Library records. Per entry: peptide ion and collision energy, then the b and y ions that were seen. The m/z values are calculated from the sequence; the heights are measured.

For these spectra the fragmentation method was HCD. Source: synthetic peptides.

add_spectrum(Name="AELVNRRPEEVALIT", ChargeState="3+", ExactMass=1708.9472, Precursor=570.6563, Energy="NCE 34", ions={
    682.868: (100, "b12^2+"),
    739.410: (87, "b13^2+"),
    120.066: (41, "y1"),
    647.349: (17, "b11^2+"),
    597.815: (16, "b10^2+"),
    795.952: (12, "b14^2+"),
    233.150: (11, "y2"),
    533.294: (5, "b9^2+"),
    201.087: (5, "b2"),
    314.171: (5, "b3"),
    839.485: (3, "b7"),
    649.365: (2, "y11^2+"),
    413.239: (2, "b4"),
    420.246: (2, "b7^2+")
})

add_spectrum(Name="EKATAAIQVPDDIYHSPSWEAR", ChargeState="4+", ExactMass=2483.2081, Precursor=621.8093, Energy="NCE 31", ions={
    786.857: (100, "y13^2+"),
    524.907: (30, "y13^3+"),
    572.304: (30, "b6"),
    745.363: (24, "y6"),
    813.446: (23, "b8"),
    832.395: (22, "y7"),
    836.392: (18, "y14^2+"),
    969.454: (16, "y8"),
    685.388: (15, "b7"),
    623.304: (13, "y10^2+"),
    175.119: (12, "y1"),
    407.227: (11, "b8^2+"),
    246.156: (10, "y2"),
    738.331: (10, "y12^2+"),
    1132.517: (9, "y9"),
    343.198: (9, "b7^2+"),
    680.818: (8, "y11^2+"),
    912.515: (6, "b9"),
    373.185: (4, "y6^2+"),
    375.199: (4, "y3"),
    648.310: (4, "y5"),
    719.352: (3, "y19^3+"),
    258.145: (3, "b2"),
    416.701: (3, "y7^2+"),
    561.278: (3, "y4"),
    485.230: (3, "y8^2+"),
    329.182: (2, "b3")
})

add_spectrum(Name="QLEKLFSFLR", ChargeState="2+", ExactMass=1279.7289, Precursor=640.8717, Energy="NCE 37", ions={
    669.372: (100, "y5"),
    782.456: (91, "y6"),
    1039.594: (63, "y8"),
    910.551: (45, "y7"),
    522.303: (36, "y4"),
    175.119: (35, "y1"),
    242.150: (12, "b2"),
    435.271: (8, "y3"),
    455.779: (7, "y7^2+"),
    371.193: (7, "b3"),
    288.203: (6, "y2"),
    1152.678: (5, "y9"),
    576.842: (2, "y9^2+"),
    499.287: (1, "b4"),
    520.300: (1, "y8^2+"),
    612.372: (1, "b5")
})

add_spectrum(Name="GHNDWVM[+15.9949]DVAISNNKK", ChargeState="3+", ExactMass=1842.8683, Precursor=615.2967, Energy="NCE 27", ions={
    774.447: (100, "y7"),
    590.326: (50, "y5"),
    703.410: (49, "y6"),
    709.305: (42, "b6"),
    486.187: (36, "b8^2+"),
    971.368: (36, "b8"),
    825.401: (31, "y14^2+"),
    195.088: (27, "b2"),
    988.542: (20, "y9"),
    610.237: (17, "b5"),
    387.727: (17, "y7^2+"),
    568.292: (13, "y10^2+"),
    428.674: (13, "b7^2+"),
    535.722: (12, "b9^2+"),
    856.341: (12, "b7"),
    352.208: (11, "y6^2+"),
    1141.473: (10, "b10"),
    873.515: (9, "y8"),
    437.261: (9, "y8^2+"),
    768.380: (9, "y13^2+"),
    147.113: (8, "y1"),
    503.294: (7, "y4"),
    571.240: (7, "b10^2+"),
    1070.436: (7, "b9"),
    1135.578: (6, "y10"),
    710.866: (6, "y12^2+"),
    494.775: (6, "y9^2+"),
    424.158: (5, "b4"),
    617.827: (5, "y11^2+"),
    355.156: (5, "b6^2+"),
    309.131: (4, "b3"),
    275.208: (3, "y2"),
    389.251: (2, "y3"),
    295.666: (2, "y5^2+"),
    305.622: (1, "b5^2+"),
    1234.646: (1, "y11"),
    627.782: (1, "b11^2+"),
    849.389: (1, "b15^2+")
})